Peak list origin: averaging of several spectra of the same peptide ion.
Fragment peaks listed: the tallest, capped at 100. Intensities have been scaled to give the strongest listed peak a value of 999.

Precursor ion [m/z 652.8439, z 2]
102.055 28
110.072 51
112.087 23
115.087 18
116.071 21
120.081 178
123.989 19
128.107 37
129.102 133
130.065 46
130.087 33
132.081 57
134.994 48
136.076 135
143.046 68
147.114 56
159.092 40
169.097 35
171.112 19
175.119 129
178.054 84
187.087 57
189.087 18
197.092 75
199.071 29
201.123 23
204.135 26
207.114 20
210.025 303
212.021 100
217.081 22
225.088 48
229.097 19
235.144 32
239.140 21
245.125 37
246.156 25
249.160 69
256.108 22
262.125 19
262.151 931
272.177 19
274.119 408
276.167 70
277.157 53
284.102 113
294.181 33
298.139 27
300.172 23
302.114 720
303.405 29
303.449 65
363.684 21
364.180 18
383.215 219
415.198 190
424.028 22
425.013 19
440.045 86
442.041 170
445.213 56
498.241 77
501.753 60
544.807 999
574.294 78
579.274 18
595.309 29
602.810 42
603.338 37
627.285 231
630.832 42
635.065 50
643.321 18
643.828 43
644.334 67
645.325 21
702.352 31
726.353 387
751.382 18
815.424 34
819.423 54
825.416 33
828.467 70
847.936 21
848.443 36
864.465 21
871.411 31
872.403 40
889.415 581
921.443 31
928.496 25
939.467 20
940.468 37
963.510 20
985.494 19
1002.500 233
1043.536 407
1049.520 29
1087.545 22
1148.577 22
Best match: TDLRSELLDSR (confidence 99%)
PTMs: none
Molecular formula: C53H93N17O21
Intensity explained: 31%
From protein: Glutamate decarboxylase beta (gadB, P69910)
Species: Escherichia coli
Stretches of unproven order: T1-D2, L3-R4, S5-E6
Fragment assignments:
102.055  imm(E)
112.087  imm(R-NH3)
175.119  y(1)
189.087  a(2)
199.071  b(2)-H2O
217.081  b(2)
245.125  y(2)-NH3
262.151  y(2)
544.807  y(9) 2+
603.338  y(5)
643.828  parent-H2O 2+
644.334  parent-NH3 2+
702.352  b(6)
815.424  b(7)
819.423  y(7)
928.496  b(8)
1043.536  b(9)

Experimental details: Sample species: Escherichia coli. Spectra were acquired by HCD fragmentation.